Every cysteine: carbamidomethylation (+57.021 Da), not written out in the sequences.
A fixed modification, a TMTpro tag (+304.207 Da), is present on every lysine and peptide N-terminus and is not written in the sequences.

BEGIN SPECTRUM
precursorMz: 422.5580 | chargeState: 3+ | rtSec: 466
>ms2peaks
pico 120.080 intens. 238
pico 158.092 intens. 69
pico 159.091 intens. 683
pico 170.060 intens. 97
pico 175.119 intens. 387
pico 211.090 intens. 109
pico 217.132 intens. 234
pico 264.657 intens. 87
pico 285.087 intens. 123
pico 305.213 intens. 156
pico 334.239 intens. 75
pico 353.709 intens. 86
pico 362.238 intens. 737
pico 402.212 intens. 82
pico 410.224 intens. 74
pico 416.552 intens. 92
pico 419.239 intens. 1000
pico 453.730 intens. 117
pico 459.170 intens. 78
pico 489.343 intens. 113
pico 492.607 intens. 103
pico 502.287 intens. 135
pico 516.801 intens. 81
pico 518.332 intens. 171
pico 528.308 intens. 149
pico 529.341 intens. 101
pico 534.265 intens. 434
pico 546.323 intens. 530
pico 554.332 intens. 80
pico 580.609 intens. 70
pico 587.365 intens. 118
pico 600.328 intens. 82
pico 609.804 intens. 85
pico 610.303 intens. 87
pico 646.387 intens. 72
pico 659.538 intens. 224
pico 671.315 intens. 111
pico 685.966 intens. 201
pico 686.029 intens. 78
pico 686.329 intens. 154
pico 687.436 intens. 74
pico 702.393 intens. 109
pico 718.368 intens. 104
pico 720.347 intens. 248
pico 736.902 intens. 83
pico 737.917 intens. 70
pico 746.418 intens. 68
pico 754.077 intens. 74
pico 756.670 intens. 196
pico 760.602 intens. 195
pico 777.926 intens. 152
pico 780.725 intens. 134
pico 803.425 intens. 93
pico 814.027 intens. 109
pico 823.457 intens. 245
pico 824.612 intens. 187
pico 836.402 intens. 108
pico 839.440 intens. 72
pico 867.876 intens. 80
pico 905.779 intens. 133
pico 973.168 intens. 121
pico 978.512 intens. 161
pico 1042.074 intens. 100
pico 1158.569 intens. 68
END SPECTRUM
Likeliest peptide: GPSWDPFR (confidence 99%)
Modifications: only the fixed ones
Molecular formula: C53[13C]7H85N13[15N]2O15
Calculated monoisotopic mass: 1264.6525 Da
Matched intensity: 47%
Bonds covered: 5 of 7
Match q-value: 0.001
Organism: Homo sapiens
Neutral mass: 1264.652 Da
Stretches of unproven order: P2-S3, P6-F7
Annotated peaks: [(175.119, "y1"), (419.239, "y3"), (534.265, "y4"), (720.347, "y5"), (362.238, "b1"), (546.323, "b3"), (158.092, "y1-17"), (402.212, "y3-17"), (528.308, "b3-18"), (334.239, "a1"), (518.332, "a3"), (416.552, "precursor-18^3+"), (120.080, "immonium F"), (159.091, "immonium W"), (305.213, "tag ion")]

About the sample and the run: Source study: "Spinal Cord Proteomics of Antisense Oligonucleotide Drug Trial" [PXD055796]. Sample species: Homo sapiens. Recorded for this sample: run type: fraction series; material: spinal cord tissue; extract: high-pH reversed-phase peptide fraction; fraction: 87. Cleaved with trypsin. For these measurements the instrument was Orbitrap Astral and fragmentation was done by HCD.